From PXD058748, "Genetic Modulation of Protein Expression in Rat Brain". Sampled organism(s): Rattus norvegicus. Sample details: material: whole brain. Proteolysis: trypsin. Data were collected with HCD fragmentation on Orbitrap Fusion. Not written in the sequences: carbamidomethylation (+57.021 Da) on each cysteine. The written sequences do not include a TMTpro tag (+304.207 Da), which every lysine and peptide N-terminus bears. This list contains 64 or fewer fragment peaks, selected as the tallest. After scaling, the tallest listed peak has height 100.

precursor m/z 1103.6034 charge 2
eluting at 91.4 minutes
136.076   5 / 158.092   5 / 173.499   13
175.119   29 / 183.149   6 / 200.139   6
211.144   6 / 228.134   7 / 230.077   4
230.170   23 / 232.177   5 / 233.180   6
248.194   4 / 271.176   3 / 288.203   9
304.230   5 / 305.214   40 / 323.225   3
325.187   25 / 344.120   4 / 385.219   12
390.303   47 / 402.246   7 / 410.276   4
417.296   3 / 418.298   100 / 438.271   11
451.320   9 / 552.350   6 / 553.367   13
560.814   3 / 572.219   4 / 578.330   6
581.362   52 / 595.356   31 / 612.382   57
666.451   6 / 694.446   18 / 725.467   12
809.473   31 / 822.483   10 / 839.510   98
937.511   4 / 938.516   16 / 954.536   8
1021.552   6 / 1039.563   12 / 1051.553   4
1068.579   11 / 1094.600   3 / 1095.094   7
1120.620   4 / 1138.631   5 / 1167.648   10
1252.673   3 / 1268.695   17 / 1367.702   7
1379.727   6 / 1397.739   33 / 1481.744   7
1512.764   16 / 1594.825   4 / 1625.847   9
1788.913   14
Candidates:
  LYIDETVNDNIPLNLR (confidence 0.99)
Modifications: only the fixed ones
Mass error: -2.0 ppm
Bond coverage: 14 of 15
From protein: Fibrinogen beta chain (Fgb, P14480)
Observed mass: 2205.192 Da
What each peak is: 136.076 = Imm-Y | 158.092 = y(1)-NH3 | 175.119 = y(1) | 183.149 = internal-IP-CO | 200.139 = internal-NI-CO | 211.144 = internal-IP | 228.134 = internal-NI | 230.077 = internal-ND | 271.176 = y(2)-NH3 | 288.203 = y(2) | 305.214 = whole tag | 325.187 = internal-NIP | 344.120 = internal-NDN | 385.219 = y(3)-NH3 | 390.303 = a(1) | 402.246 = y(3) | 418.298 = b(1) | 438.271 = internal-NIPL | 553.367 = a(2) | 581.362 = b(2) | 595.356 = y(5)-NH3 | 612.382 = y(5) | 666.451 = a(3) | 694.446 = b(3) | 725.467 = y(6) | 809.473 = b(4) | 822.483 = y(7)-NH3 | 839.510 = y(7) | 937.511 = y(8)-NH3 | 938.516 = b(5) | 954.536 = y(8) | 1021.552 = b(6)-H2O | 1039.563 = b(6) | 1051.553 = y(9)-NH3 | 1068.579 = y(9) | 1094.600 = parent-H2O 2+ | 1095.094 = parent-NH3 2+ | 1120.620 = b(7)-H2O | 1138.631 = b(7) | 1167.648 = y(10) | 1252.673 = b(8) | 1268.695 = y(11) | 1367.702 = b(9) | 1379.727 = y(12)-H2O | 1397.739 = y(12) | 1481.744 = b(10) | 1512.764 = y(13) | 1594.825 = b(11) | 1625.847 = y(14) | 1788.913 = y(15)